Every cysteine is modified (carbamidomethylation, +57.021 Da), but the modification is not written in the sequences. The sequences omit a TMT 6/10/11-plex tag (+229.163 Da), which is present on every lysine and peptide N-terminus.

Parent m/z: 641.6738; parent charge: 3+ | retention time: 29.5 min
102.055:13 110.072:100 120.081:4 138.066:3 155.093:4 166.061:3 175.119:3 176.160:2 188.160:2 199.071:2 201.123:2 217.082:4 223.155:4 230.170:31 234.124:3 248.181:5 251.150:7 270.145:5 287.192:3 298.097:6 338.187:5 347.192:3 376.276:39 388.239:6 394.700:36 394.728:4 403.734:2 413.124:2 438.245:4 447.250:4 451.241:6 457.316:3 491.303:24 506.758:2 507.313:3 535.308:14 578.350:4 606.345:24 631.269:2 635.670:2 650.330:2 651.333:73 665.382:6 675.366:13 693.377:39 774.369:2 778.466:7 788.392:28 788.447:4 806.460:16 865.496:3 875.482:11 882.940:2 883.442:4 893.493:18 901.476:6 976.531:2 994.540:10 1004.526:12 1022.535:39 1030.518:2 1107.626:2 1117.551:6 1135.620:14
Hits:
#1 TFSQLSELHCDK (0.95)
Mods: only the fixed ones
Elemental formula: C78[13C]8H137N19[15N]2O26S
Calculated mass: 1921.9973 Da
Mass error: +1.2 ppm
Share of listed intensity explained: 83%
Backbone bonds with an ion: 8 of 11
Cleavage: one end was not made by the enzyme
Residues the ladder does not order: T1-Q4
Interpreted peaks: 102.055 is Imm-E | 110.072 is Imm-H | 120.081 is Imm-F | 199.071 is internal SE-H2O | 201.123 is internal LS | 217.082 is internal SE | 223.155 is internal LH-CO | 230.170 is intact tag | 251.150 is internal LH | 298.097 is internal HC | 376.276 is y1 | 394.700 is y4^2 | 413.124 is internal HCD | 451.241 is y5^2 | 491.303 is y2 | 506.758 is y6-H2O^2 | 635.670 is precursor-H2O^3 | 651.333 is y3 | 665.382 is a4 | 675.366 is b4-H2O | 693.377 is b4 | 774.369 is b11^2 | 778.466 is a5 | 788.392 is y4 | 788.447 is b5-H2O | 806.460 is b5 | 865.496 is a6 | 875.482 is b6-H2O | 893.493 is b6 | 901.476 is y5 | 994.540 is a7 | 1004.526 is b7-H2O | 1022.535 is b7 | 1030.518 is y6 | 1107.626 is a8 | 1117.551 is y7 | 1135.620 is b8

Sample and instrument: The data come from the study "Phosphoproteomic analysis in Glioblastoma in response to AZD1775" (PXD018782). The sample originates from Homo sapiens. The digest was prepared with trypsin. Ions fragmented via HCD.